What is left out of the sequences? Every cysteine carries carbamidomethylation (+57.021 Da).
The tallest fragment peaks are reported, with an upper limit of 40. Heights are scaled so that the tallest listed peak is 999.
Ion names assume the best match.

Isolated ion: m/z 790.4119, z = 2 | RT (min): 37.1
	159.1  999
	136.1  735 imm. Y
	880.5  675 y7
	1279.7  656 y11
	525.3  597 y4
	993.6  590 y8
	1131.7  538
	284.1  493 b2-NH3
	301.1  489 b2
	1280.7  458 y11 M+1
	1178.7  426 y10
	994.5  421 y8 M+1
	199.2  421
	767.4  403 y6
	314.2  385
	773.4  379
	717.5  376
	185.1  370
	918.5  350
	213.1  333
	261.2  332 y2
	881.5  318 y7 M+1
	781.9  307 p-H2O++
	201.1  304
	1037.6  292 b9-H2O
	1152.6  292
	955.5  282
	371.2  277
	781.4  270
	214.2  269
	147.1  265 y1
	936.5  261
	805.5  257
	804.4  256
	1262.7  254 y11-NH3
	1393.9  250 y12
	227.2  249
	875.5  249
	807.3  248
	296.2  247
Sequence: WNTGQILELTYNK
Match confidence: high
Formula: C72H110N18O22
Calculated monoisotopic mass: 1578.8042 Da
Share of listed intensity explained: 51%
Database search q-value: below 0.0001
Protein: AAA family ATPase, CDC48 subfamily (Nmar_0011, A9A502)
Species: Nitrosopumilus maritimus
Stretches of unproven order: G4-Q5, E8-L9, T10-Y11

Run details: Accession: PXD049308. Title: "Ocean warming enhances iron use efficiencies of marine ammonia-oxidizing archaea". Derived from Nitrosopumilus maritimus SCM1. Sample details: strain: SCM1; material: whole cells; medium: trace metal clean medium with 1 mM ammonia. Protease: trypsin. Data acquired on Orbitrap Fusion. MS2 resolution: low (0.5 m/z tolerance).